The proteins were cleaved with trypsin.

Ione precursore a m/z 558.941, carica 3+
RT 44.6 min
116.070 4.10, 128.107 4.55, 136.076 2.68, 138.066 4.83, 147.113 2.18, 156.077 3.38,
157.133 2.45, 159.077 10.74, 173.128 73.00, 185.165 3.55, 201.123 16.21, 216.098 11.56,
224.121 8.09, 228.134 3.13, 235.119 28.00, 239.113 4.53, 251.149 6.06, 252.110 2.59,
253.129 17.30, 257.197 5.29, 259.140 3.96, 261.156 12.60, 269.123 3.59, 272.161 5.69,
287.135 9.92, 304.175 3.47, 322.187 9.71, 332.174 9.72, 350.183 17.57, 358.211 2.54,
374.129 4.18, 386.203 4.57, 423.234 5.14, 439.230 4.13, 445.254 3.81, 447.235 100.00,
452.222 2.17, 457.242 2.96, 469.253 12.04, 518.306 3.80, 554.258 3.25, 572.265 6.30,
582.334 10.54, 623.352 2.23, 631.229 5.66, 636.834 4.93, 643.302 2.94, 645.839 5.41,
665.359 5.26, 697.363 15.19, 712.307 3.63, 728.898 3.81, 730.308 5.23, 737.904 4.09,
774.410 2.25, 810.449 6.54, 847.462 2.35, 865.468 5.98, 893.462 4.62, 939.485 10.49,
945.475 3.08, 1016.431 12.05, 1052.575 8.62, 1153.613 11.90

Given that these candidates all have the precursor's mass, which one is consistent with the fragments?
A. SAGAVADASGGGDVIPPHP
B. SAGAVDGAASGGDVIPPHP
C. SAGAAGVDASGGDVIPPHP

Option: A; peptide: SAGAVADASGGGDVIPPHP.

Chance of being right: 0.99
Peak assignments: 116.070 y1 | 253.129 y2 | 350.183 y3 | 447.235 y4 | 224.121 y4++ | 774.410 y7 | 945.475 y10 | 159.077 b2 | 216.098 b3 | 287.135 b4 | 386.203 b5 | 457.242 b6 | 572.265 b7 | 643.302 b8 | 1016.431 b13 | 235.119 y2-H2O | 269.123 b4-H2O | 439.230 b6-H2O | 554.258 b7-H2O | 259.140 a4 | 358.211 a5 | 228.134 internal GAV | 445.254 internal IPPH
Probable second peptide in the scan: SIALHTLEIDIHNAK, charge 3, m/z 558.98; its peaks: 147.113 y1 | 201.123 b2 | 272.161 b3 | 469.253 y4 | 582.334 y5 | 623.352 b6 | 697.363 y6 | 810.449 y7 | 939.485 y8 | 1052.575 y9 | 1153.613 y10